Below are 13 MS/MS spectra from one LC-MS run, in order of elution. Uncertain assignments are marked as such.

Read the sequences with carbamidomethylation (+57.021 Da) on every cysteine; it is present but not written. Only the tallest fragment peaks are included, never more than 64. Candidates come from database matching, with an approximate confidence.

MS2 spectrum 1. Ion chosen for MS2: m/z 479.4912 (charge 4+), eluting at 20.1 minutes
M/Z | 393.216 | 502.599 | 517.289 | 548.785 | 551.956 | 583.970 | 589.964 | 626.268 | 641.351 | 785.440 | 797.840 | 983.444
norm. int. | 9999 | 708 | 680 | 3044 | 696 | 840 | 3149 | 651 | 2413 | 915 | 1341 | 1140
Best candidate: FDFSHGKPVDPEDLRR
Confidence in the match: fairly confident, 90%
Also possible: none
Mods: none | Precursor mass error: -1.4 ppm | Backbone bonds with an ion: 5 of 15 | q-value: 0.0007
Peak labels:
393.216: y6^2+
502.599: y13^3+
548.785: y9^2+
589.964: y15^3+
641.351: y11^2+

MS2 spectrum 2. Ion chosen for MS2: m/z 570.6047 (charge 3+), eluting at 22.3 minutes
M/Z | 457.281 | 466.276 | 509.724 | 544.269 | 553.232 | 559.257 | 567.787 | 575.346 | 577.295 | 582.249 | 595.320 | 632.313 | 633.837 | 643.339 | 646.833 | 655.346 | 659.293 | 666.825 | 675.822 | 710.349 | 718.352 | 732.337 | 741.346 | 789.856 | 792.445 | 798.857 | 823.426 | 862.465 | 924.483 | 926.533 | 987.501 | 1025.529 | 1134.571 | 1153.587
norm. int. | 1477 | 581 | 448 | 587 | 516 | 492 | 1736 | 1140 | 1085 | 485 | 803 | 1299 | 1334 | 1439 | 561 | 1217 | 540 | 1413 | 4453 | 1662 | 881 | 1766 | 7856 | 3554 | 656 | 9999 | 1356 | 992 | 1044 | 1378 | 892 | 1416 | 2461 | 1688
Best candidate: LDMSEFMERHTVSK
Confidence in the match: fairly confident, 90%
Also possible: none
Mods: none | Precursor mass error: +0.6 ppm | Backbone bonds with an ion: 6 of 13 | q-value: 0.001
Peak labels:
567.787: y9^2+
632.313: y10^2+
666.825: y11-H2O^2+
675.822: y11^2+
732.337: y12-H2O^2+
741.346: y12^2+
789.856: y13-H2O^2+
798.857: y13^2+
987.501: y8
1134.571: y9

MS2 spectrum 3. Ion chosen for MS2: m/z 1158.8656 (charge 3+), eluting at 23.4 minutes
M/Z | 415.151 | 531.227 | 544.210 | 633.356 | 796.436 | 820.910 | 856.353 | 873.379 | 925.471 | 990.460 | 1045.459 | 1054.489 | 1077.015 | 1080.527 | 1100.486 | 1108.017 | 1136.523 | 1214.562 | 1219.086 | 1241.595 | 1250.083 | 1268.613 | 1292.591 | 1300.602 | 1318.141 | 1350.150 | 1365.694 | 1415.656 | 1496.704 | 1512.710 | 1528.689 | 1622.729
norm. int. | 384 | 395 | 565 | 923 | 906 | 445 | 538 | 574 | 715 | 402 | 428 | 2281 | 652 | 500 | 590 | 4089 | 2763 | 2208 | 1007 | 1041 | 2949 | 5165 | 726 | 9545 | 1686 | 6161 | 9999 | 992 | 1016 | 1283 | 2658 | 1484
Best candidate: MVGENNEVTASVGGGSSGNSKM[Oxidation]PTLEEYGTNLTK
Confidence in the match: fairly confident, 90%
Also possible: none
Mods: oxidation on M22 | Precursor mass error: -5.1 ppm | Backbone bonds with an ion: 12 of 33 | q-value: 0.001
Peak labels:
531.227: b5
633.356: y6
820.910: y14^2+
856.353: b8-NH3
873.379: b8
925.471: y8
1045.459: b10
1054.489: y9
1268.613: y11
1292.591: y26-H2O^2+
1365.694: y12
1415.656: y28^2+
1512.710: y13
1622.729: y32^2+

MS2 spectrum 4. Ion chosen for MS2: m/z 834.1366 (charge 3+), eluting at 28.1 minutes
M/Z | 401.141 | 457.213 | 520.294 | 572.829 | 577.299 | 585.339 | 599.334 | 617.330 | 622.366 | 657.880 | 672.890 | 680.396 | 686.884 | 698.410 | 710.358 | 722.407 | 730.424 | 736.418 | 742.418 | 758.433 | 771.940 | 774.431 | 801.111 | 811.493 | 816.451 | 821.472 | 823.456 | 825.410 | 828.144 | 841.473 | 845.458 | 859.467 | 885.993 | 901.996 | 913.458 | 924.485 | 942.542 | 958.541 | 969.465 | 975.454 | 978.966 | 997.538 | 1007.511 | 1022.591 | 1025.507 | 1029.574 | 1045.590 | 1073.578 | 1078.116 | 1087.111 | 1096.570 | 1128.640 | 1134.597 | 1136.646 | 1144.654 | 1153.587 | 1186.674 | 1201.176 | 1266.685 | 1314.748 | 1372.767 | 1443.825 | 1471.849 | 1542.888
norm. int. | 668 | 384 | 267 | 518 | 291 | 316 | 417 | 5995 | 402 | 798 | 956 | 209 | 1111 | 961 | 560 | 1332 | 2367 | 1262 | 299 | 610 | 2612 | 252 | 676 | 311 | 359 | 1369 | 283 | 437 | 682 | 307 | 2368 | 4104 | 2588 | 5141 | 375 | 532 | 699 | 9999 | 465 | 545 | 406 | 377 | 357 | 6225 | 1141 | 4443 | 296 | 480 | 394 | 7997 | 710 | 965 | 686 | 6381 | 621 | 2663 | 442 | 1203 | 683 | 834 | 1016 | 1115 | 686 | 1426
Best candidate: VEVEKIIGRGSGFVAVEIPFTPR
Confidence in the match: confident, 99%
Also possible: none
Mods: none | Precursor mass error: +1.2 ppm | Backbone bonds with an ion: 13 of 22 | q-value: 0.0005
Peak labels:
520.294: y4
599.334: y5-H2O
680.396: b6-H2O
686.884: b13^2+
698.410: b6
730.424: y6
736.418: b14^2+
771.940: b15^2+
801.111: y22^3+
811.493: b7
821.472: b16^2+
828.144: precursor-H2O^3+
845.458: y16^2+
859.467: y7
885.993: b17^2+
901.996: y17^2+
942.542: b18^2+
958.541: y8
1022.591: y19^2+
1029.574: y9
1078.116: y20-H2O^2+
1087.111: y20^2+
1128.640: y10
1136.646: y21^2+
1201.176: y22^2+
1372.767: b13
1443.825: a14
1471.849: b14
1542.888: b15

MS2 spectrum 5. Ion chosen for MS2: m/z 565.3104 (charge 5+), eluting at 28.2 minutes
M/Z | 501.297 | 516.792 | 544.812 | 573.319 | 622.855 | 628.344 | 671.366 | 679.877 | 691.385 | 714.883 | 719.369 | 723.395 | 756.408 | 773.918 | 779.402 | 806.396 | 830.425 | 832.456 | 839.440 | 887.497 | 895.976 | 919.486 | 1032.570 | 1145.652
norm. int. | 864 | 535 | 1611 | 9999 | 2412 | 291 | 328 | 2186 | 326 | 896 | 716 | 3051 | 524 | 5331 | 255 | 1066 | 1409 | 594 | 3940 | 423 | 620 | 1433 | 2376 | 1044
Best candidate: TVDFKNTLLIMTSNVGSSVIEKGGRR
Confidence in the match: fairly confident, 90%
Also possible: none
Mods: none | Precursor mass error: +1.3 ppm | Backbone bonds with an ion: 11 of 25 | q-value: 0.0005
Peak labels:
501.297: y9^2+
516.792: b9^2+
544.812: y10^2+
573.319: y11^2+
622.855: y12^2+
671.366: y13-NH3^2+
679.877: y13^2+
714.883: y14-NH3^2+
723.395: y14^2+
773.918: y15^2+
806.396: b7
830.425: y16-H2O^2+
839.440: b15^2+
895.976: y17^2+
919.486: b8
1032.570: b9
1145.652: b10

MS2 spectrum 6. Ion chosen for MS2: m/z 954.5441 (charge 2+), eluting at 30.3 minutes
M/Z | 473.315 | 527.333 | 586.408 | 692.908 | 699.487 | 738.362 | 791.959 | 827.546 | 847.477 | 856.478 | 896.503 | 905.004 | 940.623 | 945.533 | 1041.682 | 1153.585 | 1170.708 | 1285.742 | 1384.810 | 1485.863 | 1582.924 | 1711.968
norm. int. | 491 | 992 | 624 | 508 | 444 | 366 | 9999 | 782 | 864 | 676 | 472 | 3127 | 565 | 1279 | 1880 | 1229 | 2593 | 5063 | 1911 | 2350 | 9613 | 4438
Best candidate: VPEPTVDETIQILKGLR
Confidence in the match: confident, 99%
Also possible: none
Mods: none | Precursor mass error: +0.5 ppm | Backbone bonds with an ion: 13 of 16 | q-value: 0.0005
Peak labels:
473.315: y4
586.408: y5
692.908: y12^2+
699.487: y6
738.362: b7
791.959: y14^2+
827.546: y7
847.477: y15-H2O^2+
856.478: y15^2+
896.503: y16-NH3^2+
905.004: y16^2+
940.623: y8
945.533: precursor-H2O^2+
1041.682: y9
1170.708: y10
1285.742: y11
1384.810: y12
1485.863: y13
1582.924: y14
1711.968: y15

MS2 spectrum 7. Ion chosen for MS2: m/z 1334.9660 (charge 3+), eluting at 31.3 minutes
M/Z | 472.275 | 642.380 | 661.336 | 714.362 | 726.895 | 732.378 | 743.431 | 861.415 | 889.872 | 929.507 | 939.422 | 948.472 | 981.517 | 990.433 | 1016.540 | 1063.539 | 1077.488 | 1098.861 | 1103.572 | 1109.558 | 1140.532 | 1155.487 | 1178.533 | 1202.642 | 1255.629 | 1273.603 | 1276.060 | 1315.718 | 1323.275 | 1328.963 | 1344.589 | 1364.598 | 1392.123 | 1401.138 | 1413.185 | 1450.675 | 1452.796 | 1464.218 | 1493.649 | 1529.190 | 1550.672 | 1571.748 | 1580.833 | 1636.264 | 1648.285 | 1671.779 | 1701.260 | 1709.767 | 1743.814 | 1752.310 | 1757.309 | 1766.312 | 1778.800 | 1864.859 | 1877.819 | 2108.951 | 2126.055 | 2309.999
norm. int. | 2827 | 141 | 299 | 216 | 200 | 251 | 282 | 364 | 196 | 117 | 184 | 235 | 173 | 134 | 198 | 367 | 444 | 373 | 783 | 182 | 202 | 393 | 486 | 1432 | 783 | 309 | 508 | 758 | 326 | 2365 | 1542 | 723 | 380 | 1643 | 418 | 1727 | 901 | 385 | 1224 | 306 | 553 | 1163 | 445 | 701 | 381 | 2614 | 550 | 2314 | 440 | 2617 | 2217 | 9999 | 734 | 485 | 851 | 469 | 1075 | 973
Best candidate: GKEMSKAESETGEEGPMVTESDIQHIVSSWTGIPVEK
Confidence in the match: confident, 99%
Also possible: none
Mods: none | Precursor mass error: -2.8 ppm | Backbone bonds with an ion: 22 of 36 | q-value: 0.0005
Peak labels:
472.275: y4
642.380: y6
661.336: b6
714.362: b7-H2O
726.895: y13^2+
732.378: b7
743.431: y7
861.415: b8
889.872: b17^2+
929.507: y8
939.422: b18^2+
1016.540: y9
1063.539: y19^2+
1077.488: b10
1103.572: y10
1155.487: b22^2+
1178.533: b11
1202.642: y11
1255.629: y23^2+
1276.060: b24^2+
1315.718: y12
1328.963: precursor-H2O^3+
1344.589: b25^2+
1364.598: b13
1392.123: b26-H2O^2+
1401.138: b26^2+
1413.185: y26^2+
1450.675: b27^2+
1452.796: y13
1493.649: b14
1529.190: b29-NH3^2+
1550.672: b15
1571.748: y29^2+
1580.833: y14
1636.264: y30^2+
1671.779: y31^2+
1701.260: b32-NH3^2+
1709.767: b32^2+
1757.309: b33-H2O^2+
1766.312: b33^2+
1877.819: b18
2126.055: y19
2309.999: b22

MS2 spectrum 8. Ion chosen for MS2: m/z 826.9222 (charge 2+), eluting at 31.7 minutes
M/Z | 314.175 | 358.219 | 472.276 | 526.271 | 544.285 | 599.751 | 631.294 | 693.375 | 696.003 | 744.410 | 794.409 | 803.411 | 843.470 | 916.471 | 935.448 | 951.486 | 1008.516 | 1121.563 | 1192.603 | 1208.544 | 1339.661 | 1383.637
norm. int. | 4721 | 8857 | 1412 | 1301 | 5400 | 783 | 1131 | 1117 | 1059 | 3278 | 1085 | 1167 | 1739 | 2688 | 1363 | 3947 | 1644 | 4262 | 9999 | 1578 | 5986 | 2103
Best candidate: AELFADYVSIWPNK
Confidence in the match: fairly confident, 90%
Also possible: none
Mods: none | Precursor mass error: +3.2 ppm | Backbone bonds with an ion: 6 of 13 | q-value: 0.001
Peak labels:
314.175: b3
544.285: y4
744.410: y6
843.470: y7
1121.563: y9
1192.603: y10
1339.661: y11

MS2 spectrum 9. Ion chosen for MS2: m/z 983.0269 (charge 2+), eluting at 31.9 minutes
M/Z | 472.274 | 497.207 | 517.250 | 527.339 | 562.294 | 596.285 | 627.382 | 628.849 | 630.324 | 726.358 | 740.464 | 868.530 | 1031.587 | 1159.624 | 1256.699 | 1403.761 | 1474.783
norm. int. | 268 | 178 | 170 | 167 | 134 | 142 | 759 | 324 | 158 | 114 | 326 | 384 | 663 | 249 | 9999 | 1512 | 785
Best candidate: VIYDAFPQYQLPEIIR
Confidence in the match: fairly confident, 90%
Also possible: none
Mods: none | Precursor mass error: -0.8 ppm | Backbone bonds with an ion: 7 of 15 | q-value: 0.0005
Peak labels:
562.294: b5
627.382: y5
628.849: y10^2+
630.324: int PQYQL
740.464: y6
868.530: y7
1031.587: y8
1256.699: y10
1403.761: y11
1474.783: y12

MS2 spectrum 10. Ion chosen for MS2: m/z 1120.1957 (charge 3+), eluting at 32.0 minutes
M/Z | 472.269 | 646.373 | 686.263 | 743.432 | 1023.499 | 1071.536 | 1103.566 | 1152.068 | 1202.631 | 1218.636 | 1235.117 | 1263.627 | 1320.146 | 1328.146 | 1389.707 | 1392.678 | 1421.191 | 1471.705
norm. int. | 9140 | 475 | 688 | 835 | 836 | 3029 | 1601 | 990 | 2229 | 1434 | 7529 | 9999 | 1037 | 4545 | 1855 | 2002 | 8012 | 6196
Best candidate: AESETGEEGPM[Oxidation]VTESDIQHIVSSWTGIPVEK
Confidence in the match: leaning, 80%
Also possible: AESETGEEGPMVTESDIQH[Oxidation]IVSSWTGIPVEK (doubtful, 10%)
These differ only in where the modification sits.
Peak labels (best match):
472.269: y4
686.263: b7-H2O
743.432: y7
1103.566: y10
1202.631: y11
1235.117: y22^2+
1263.627: y23^2+
1328.146: y24^2+
1392.678: y25^2+
1421.191: y26^2+
1471.705: y27^2+

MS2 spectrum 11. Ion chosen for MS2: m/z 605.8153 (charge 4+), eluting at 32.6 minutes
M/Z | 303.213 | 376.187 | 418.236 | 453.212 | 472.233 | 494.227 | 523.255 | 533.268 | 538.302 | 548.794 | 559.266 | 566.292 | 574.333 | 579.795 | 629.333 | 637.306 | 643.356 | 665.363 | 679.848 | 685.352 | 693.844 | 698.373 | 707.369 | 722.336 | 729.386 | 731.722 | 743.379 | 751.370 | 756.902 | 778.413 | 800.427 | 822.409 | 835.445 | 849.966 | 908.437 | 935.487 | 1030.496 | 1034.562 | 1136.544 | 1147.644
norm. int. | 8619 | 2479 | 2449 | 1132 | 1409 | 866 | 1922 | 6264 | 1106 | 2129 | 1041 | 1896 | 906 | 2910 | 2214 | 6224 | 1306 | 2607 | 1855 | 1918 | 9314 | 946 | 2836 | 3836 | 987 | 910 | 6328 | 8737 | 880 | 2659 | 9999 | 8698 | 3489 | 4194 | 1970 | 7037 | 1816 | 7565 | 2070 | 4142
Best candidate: DLKDSYVSVEHLVLAFADDKR
Confidence in the match: confident, 99%
Also possible: none
Mods: none | Precursor mass error: -2.6 ppm | Backbone bonds with an ion: 15 of 20 | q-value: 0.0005
Peak labels:
303.213: y2
376.187: y6^2+
418.236: y3
472.233: b4
494.227: int KDSY
533.268: y4
559.266: b5
574.333: y10^2+
637.306: b11^2+
693.844: b12^2+
698.373: y12-H2O^2+
707.369: y12^2+
722.336: b6
743.379: b13^2+
751.370: y6
756.902: y13^2+
800.427: y14^2+
822.409: y7
835.445: b15^2+
849.966: y15^2+
908.437: b8
935.487: y8
1034.562: y9
1136.544: b10
1147.644: y10

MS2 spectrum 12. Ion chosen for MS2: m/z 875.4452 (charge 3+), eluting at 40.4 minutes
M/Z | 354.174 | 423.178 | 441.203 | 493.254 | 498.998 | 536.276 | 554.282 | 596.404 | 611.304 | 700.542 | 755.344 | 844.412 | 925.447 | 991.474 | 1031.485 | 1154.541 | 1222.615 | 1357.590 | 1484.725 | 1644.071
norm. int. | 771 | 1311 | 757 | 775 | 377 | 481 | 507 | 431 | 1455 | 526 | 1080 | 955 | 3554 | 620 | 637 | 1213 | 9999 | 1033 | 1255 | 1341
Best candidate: [Gln->pyro-Glu]-QLESIGFVGVQNFPTVGLFDGNFR
Confidence in the match: fairly confident, 90%
Also possible: none
Mods: cyclisation to pyroglutamate on the N-terminus | Precursor mass error: +2.5 ppm | Backbone bonds with an ion: 7 of 23 | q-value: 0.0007
Peak labels:
441.203: b4
493.254: y4
536.276: b5-H2O
554.282: b5
611.304: b6
755.344: y6
925.447: y8
1222.615: y11

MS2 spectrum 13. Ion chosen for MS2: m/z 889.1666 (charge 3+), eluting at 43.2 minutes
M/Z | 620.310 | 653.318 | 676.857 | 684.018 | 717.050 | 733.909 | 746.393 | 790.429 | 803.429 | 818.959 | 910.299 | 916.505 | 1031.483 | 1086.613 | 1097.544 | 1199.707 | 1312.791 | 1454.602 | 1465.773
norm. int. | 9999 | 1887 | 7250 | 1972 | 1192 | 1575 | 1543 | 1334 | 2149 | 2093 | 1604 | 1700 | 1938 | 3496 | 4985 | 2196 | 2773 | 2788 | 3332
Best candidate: RLGHNFVGTEQILLGLIGEGTGIAAK picked at isotope +1
Confidence in the match: fairly confident, 90%
Also possible: none
Mods: none | Backbone bonds with an ion: 7 of 25
Peak labels:
620.310: b11^2+
676.857: b12^2+
746.393: y8
803.429: y9
916.505: y10
1086.613: y12
1199.707: y13
1312.791: y14
1465.773: b13

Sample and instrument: This sample is of Arabidopsis thaliana origin. The sample: material: rosette leaf, StrepTactin affinity eluate. Proteins were cut into peptides with trypsin. Which instrument? Q Exactive.